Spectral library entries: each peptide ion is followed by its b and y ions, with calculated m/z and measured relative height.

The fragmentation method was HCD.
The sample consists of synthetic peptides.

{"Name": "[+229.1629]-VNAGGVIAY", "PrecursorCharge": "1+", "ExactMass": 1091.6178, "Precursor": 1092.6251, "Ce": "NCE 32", "Mz": [329.239, 443.282, 514.319, 571.340, 628.362, 727.430, 840.514, 911.551], "int": [27.0, 35.0, 25.0, 21.0, 68.0, 100.0, 60.0, 30.0], "ann": ["b1", "b2", "b3", "b4", "b5", "b6", "b7", "b8"]}

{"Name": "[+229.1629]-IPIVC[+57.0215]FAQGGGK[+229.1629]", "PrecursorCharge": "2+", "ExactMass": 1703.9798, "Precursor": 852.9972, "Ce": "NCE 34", "Mz": [343.254, 376.276, 433.297, 440.307, 490.319, 547.340, 553.391, 652.460, 675.399, 681.874, 746.436, 812.490, 893.504, 959.559, 1030.596, 1053.535, 1152.603, 1158.654, 1265.687, 1362.740], "int": [100.0, 5.0, 5.0, 3.0, 7.0, 21.0, 9.0, 7.0, 11.0, 10.0, 11.0, 3.0, 7.0, 1.0, 1.0, 10.0, 5.0, 1.0, 1.0, 30.0], "ann": ["b1", "y1", "y2", "b2", "y3", "y4", "b3", "b4", "y5", "y11^2+", "y6", "b5", "y7", "b6", "b7", "y8", "y9", "b8", "y10", "y11"]}

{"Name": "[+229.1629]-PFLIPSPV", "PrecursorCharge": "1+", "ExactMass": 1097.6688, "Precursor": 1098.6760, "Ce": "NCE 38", "Mz": [215.139, 302.171, 327.223, 474.291, 587.375, 700.460], "int": [11.0, 1.0, 1.0, 73.0, 100.0, 21.0], "ann": ["y2", "y3", "b1", "b2", "b3", "b4"]}

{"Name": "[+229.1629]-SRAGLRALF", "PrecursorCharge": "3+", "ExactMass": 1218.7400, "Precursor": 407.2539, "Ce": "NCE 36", "Mz": [166.086, 237.155, 279.170, 301.185, 317.202, 357.727, 435.777, 471.296, 506.309, 619.393, 676.414, 714.446, 747.451], "int": [100.0, 40.6, 12.5, 31.2, 15.6, 34.4, 9.4, 6.2, 18.7, 18.7, 53.1, 12.5, 53.1], "ann": ["y1", "b2^2+", "y2", "b4^2+", "b1", "b5^2+", "b6^2+", "b7^2+", "y4", "y5", "y6", "b5", "y7"]}

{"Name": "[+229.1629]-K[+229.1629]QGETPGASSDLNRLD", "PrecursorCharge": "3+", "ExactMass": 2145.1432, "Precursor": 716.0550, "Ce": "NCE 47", "Mz": [134.045, 247.129, 294.218, 358.247, 386.758, 403.230, 451.279, 501.803, 517.273, 550.329, 578.840, 587.428, 614.359, 630.357, 657.875, 701.391, 758.904, 772.508, 832.416, 872.468, 901.551, 919.448, 990.485, 1002.598, 1047.506, 1144.559, 1245.607], "int": [2.0, 12.0, 35.0, 41.0, 45.0, 15.0, 100.0, 43.0, 13.0, 3.0, 39.0, 25.0, 19.0, 75.0, 4.0, 2.0, 14.0, 8.0, 7.0, 1.0, 19.0, 9.0, 7.0, 7.0, 15.0, 15.0, 3.0], "ann": ["y1", "y2", "b1^2+", "b2^2+", "b3^2+", "y3", "b4^2+", "b5^2+", "y4", "b6^2+", "b7^2+", "b1", "b8^2+", "y5", "b9^2+", "b10^2+", "b11^2+", "b3", "y7", "b13^2+", "b4", "y8", "y9", "b5", "y10", "y11", "y12"]}